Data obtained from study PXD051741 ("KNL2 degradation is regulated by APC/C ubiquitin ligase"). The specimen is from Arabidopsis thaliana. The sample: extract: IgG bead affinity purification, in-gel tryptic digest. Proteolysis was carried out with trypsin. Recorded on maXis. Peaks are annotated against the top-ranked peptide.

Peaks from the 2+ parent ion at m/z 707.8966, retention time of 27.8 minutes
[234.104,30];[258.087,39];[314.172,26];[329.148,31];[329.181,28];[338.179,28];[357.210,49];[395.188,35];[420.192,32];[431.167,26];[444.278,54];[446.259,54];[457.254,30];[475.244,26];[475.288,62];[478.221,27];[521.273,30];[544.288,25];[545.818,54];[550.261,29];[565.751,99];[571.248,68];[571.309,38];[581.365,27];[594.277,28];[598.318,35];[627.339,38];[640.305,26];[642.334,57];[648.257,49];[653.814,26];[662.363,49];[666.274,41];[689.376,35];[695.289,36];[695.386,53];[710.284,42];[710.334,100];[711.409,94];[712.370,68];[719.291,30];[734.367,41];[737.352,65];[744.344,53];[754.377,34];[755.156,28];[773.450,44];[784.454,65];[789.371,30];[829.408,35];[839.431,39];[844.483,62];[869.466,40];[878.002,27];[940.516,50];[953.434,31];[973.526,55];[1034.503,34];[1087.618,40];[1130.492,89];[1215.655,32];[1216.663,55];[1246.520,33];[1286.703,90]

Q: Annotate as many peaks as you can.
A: 475.29 [y4+], 773.45 [y7+], 844.48 [y8+], 973.53 [y9+], 1215.66 [y11+], 1286.70 [y12+], 329.18 [b3+], 571.31 [b5+], 642.33 [b6+], 869.47 [b8+], 940.52 [b9+], 521.27 [b10++], 357.21 [y3-NH3+], 314.17 [internal AEL]

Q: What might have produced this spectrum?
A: KAELEANIATNLK
Assignment confidence: confident
Other contenders: none